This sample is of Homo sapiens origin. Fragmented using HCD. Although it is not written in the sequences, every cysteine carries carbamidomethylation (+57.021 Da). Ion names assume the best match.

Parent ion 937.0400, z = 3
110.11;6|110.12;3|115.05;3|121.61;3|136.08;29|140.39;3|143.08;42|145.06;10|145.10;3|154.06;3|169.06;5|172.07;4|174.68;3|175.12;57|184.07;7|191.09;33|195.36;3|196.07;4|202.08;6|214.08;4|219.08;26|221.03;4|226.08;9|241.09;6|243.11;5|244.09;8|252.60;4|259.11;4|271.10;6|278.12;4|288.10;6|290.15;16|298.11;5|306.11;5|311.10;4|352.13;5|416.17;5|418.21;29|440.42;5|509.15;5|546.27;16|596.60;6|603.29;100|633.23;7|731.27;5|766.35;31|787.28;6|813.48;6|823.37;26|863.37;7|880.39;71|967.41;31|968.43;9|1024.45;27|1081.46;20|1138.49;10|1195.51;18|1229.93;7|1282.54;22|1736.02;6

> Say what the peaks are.
ion	m/z
y(1)	175.12
y(2)	290.15
y(3)	418.21
y(4)	546.27
y(5)	603.29
y(6)	766.35
y(7)	823.37
y(8)	880.39
y(10)	1024.45
y(11)	1081.46
y(12)	1138.49
y(13)	1195.51
y(14)	1282.54
b(2)	219.08
b(3)	306.11
y(8)-NH3	863.37
b(3)-H2O	288.10
b(8)-H2O	633.23
a(2)	191.09
a(3)	278.12
internal GG	115.05
internal SG	145.06
internal GN	172.07
internal SGG-H2O	184.07
internal SGG	202.08
internal NQ	243.11
internal QD	244.09
internal SGGG	259.11
immonium Y	136.08

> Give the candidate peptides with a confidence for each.
SMSSGGGSGGGYGNQDQSGGGGSGGYGQQDR (confidence 0.99)

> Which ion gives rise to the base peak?
The ion observed at m/z 603.29 is y(5). It represents the last 5 residues (GQQDR), charge 1+.

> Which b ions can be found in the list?
b2 and b3.

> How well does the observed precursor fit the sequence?
Referenced to the computed m/z of 937.0415, the error is -1.6 ppm.